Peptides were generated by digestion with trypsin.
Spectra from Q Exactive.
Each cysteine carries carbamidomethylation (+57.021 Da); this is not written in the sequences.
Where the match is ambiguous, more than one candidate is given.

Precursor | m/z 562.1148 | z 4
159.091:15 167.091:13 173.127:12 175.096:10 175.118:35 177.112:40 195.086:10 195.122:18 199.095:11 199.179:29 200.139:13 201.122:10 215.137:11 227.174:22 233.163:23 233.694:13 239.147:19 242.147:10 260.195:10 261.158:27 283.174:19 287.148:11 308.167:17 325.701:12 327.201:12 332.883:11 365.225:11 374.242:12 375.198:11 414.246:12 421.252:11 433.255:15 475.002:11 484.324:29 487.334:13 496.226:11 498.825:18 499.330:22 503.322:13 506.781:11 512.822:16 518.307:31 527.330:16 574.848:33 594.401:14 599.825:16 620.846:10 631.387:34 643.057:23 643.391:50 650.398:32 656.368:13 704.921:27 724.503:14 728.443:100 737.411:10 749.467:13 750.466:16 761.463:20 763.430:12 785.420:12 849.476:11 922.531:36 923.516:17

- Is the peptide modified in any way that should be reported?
  No modifications to list.

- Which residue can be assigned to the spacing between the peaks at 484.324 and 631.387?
  The two peaks differ by 147.063; this matches phenylalanine (F), residue mass 147.068.

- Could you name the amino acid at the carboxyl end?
  R = arginine.

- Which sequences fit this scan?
  KKILLQLFLLLGHPFPVIR (firm)

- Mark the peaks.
  175.118 y1
374.242 LFL internal
421.252 LLGH internal
433.255 y7 2+
484.324 y4
518.307 y9 2+
574.848 y10 2+
631.387 y5
704.921 y12 2+
724.503 b6
728.443 y6
761.463 y13 2+
922.531 y8

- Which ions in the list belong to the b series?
  b6.

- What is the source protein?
  Tubulin-specific chaperone D (Tbcd, Q8BYA0), residues 1110 to 1128.

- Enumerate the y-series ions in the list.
  y1, y4, y5, y6, y7, y8, y9, y10, y12 and y13.

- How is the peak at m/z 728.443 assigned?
  For m/z 728.443, the assignment is y6: the last 6 residues (PFPVIR), charge 1+.